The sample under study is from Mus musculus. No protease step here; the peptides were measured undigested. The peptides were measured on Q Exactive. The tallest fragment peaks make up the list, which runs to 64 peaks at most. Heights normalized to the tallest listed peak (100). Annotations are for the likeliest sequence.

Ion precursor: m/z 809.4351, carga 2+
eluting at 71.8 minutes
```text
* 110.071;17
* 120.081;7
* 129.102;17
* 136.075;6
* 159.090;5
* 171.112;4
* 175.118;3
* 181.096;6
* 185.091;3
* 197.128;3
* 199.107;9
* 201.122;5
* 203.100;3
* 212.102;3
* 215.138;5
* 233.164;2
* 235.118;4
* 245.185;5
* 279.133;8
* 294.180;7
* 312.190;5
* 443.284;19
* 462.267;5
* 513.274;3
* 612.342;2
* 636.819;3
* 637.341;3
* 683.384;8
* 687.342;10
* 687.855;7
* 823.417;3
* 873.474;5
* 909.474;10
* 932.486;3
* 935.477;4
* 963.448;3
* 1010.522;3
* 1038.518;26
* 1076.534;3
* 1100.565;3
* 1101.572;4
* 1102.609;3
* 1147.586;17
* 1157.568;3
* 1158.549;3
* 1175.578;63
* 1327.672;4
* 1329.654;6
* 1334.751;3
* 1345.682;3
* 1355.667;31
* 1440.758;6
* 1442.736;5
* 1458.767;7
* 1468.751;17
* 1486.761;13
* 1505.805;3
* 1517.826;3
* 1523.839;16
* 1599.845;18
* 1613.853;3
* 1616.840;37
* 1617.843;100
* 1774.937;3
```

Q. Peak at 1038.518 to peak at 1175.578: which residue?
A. The gap comes to 137.060. The residue that fits is histidine (H), residue mass 137.059.

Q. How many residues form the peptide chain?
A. Its length is 14 residues.

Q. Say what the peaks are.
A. 1617.843 parent, 1175.578 b10, 1355.667 b12-H2O, 1038.518 b9, 443.284 y4, 1147.586 a10, 1468.751 b13-H2O, 110.071 imm(H), 1486.761 b13, 687.342 b12++, 909.474 b8, 683.384 b6, 1458.767 a13, 294.180 internal PTL-H2O, 312.190 internal PTL, 245.185 y2, 935.477 y8, 1157.568 b10-H2O, 1010.522 a9, 1158.549 b10-NH3, 513.274 b4, 636.819 b11++, 612.342 b5

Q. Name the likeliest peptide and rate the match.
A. NELRVAPEEHPTLL
How sure: 99%

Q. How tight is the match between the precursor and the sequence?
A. The calculated m/z is 809.4334, so the error is +2.1 ppm.